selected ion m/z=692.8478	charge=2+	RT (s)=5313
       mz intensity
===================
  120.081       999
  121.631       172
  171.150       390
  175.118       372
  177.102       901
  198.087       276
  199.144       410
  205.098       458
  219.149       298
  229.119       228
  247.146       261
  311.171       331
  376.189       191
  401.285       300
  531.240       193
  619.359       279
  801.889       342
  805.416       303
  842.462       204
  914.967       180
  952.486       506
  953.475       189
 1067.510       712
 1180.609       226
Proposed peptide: GFLDFADW[Dioxidation]LIR
Confidence in the match: 0.90
PTMs: dioxidation on W8
Calculated mass: 1383.6823 Da
Precursor error: -0.9 ppm
Matched intensity: 61%
Bonds covered: 7 of 10
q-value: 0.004
Source protein: Phosphatidylserine decarboxylase (ASPBRDRAFT_49221, A0A1L9U396)
Location: 47-57
Neutral mass: 1383.681 Da
Order taken from the database: G1-F2, A6-D7
Peak labels: immonium F = 120.081, y1 = 175.118, a2 = 177.102, b2 = 205.098, int LD = 229.119, y3 = 401.285, y4 = 619.359, y6 = 805.416, y7 = 952.486, y8 = 1067.510, y9 = 1180.609

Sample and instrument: Species: Aspergillus brasiliensis CBS 101740. Proteins briefly migrated in SDS-PAGE, excised as a single band, cysteines alkylated, trypsin digested; label-free LC-MS/MS on a Q Exactive HF. Sample details: strain: CBS 101740; material: conidia; treatment: pulsed light; dose: 1.24 J/cm2. Digestion enzyme: trypsin. Source instrument: Q Exactive HF.